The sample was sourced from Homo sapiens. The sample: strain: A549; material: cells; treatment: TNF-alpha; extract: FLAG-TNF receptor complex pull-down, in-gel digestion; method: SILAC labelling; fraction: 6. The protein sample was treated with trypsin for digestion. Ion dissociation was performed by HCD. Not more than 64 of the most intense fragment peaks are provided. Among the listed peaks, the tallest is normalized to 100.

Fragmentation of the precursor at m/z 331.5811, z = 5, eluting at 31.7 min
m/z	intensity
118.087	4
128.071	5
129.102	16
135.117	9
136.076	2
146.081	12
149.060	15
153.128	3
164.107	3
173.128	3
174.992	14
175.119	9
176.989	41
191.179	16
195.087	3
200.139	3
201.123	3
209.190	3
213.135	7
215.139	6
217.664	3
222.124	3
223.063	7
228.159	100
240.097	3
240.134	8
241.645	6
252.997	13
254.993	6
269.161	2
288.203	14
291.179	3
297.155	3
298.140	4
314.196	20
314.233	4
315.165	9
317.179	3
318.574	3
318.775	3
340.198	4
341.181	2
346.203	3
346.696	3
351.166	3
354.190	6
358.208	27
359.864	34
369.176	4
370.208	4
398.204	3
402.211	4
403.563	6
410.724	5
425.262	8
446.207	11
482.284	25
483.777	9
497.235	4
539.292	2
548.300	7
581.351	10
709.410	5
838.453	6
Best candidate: KADMLEKEQVGHIR
ID confidence: 0.99
Also possible: n/a
Monoisotopic mass: 1652.8668 Da | Protein match: Serine/threonine-protein kinase 38 (STK38, Q15208) | Location: 122-135 | Observed mass: 1652.869 Da | Order not fixed by the main ion series: K1-A2
Fragment ions: 175.119 (y1); 288.203 (y2); 425.262 (y3); 213.135 (y3²⁺); 482.284 (y4); 241.645 (y4²⁺); 581.351 (y5); 291.179 (y5²⁺); 709.410 (y6); 838.453 (y7); 483.777 (y8²⁺); 548.300 (y9²⁺); 403.563 (y10³⁺); 200.139 (b2); 315.165 (b3); 446.207 (b4); 346.696 (y6-NH3²⁺); 410.724 (y7-H2O²⁺); 539.292 (y9-H2O²⁺); 297.155 (b3-H2O); 298.140 (b3-NH3)